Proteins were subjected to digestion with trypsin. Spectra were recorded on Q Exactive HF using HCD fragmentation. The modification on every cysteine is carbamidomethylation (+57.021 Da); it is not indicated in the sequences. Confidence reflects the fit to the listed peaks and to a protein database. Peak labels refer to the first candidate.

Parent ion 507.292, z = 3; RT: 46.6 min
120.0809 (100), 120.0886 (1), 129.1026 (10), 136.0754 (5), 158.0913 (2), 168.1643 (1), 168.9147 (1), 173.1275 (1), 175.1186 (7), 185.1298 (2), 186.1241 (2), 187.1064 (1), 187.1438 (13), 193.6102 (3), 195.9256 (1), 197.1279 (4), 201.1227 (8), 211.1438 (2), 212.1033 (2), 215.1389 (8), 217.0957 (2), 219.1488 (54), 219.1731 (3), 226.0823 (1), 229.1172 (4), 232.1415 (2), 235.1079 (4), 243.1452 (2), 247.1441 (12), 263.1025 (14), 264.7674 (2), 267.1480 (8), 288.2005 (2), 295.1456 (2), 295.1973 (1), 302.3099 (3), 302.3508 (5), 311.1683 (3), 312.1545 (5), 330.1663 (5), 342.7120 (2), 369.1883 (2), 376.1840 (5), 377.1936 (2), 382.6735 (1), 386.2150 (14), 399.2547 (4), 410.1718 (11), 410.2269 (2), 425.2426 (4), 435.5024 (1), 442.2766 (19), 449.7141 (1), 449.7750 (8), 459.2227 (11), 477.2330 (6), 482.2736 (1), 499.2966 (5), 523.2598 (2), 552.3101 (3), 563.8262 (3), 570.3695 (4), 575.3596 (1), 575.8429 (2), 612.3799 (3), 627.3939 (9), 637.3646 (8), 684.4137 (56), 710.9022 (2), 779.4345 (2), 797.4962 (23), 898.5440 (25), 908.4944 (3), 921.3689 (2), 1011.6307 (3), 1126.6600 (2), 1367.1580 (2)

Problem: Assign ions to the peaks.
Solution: 120.0809 -> Imm-F, 158.0913 -> y1-NH3, 175.1186 -> y1, 186.1241 -> internal-GK, 187.1438 -> internal-IT-CO, 197.1279 -> internal-IT-H2O, 201.1227 -> internal-DI-CO, 211.1438 -> internal-PL, 215.1389 -> internal-IT, 219.1488 -> a2, 229.1172 -> internal-DI, 232.1415 -> y2, 235.1079 -> internal-FD-CO, 243.1452 -> internal-GGK, 247.1441 -> b2, 263.1025 -> internal-FD, 267.1480 -> internal-FF-CO, 295.1456 -> internal-FF, 312.1545 -> internal-DIT-H2O, 330.1663 -> internal-DIT, 342.7120 -> y7++, 376.1840 -> internal-FDI, 399.2547 -> y8++, 410.1718 -> internal-FFD, 442.2766 -> y4, 449.7750 -> y9++, 477.2330 -> internal-FDIT, 563.8262 -> y11++, 570.3695 -> y5, 627.3939 -> y6, 637.3646 -> y12++, 684.4137 -> y7, 710.9022 -> y13++, 797.4962 -> y8, 898.5440 -> y9, 1011.6307 -> y10, 1126.6600 -> y11

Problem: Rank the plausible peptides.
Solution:
1) VFFDITIGGKPLGR, firm, 99%

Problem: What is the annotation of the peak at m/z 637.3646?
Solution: The peak at m/z 637.3646 belongs to y12++, i.e. the last 12 residues (FDITIGGKPLGR), charge 2+.

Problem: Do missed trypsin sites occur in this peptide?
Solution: Count: 0.